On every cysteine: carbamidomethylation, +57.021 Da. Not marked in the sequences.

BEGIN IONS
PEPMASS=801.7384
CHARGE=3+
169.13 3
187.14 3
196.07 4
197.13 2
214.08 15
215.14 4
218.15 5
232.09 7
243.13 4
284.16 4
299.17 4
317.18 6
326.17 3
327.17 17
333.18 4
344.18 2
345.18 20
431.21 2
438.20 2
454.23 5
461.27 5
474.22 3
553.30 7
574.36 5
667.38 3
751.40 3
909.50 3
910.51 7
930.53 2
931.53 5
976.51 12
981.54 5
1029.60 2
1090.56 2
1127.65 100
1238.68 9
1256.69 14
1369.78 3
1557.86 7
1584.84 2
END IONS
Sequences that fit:
* NQFGKDLIYSFNPQVDNLYK | 0.30
* NQFGKDLIYSFNPQVDNIYK | 0.30
The I/L forms fit the peaks equally well.
Matched peaks (first sequence):
ion	m/z
y6+	751.40
y8+	976.51
y9+	1090.56

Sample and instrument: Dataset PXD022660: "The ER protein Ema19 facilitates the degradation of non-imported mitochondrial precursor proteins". Organisms in this study: Chlamydomonas reinhardtii and Saccharomyces cerevisiae. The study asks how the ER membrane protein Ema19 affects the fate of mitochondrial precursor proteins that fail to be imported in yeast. The sample: material: cell lysate; medium: full medium with 2% glucose; extract: GFP-Trap co-immunoprecipitation, on-bead tryptic digest. Enzymatic digestion was performed using trypsin. For these measurements the instrument was Q Exactive HF. Fragments with a clear isotope pattern were recalculated as singly charged ions.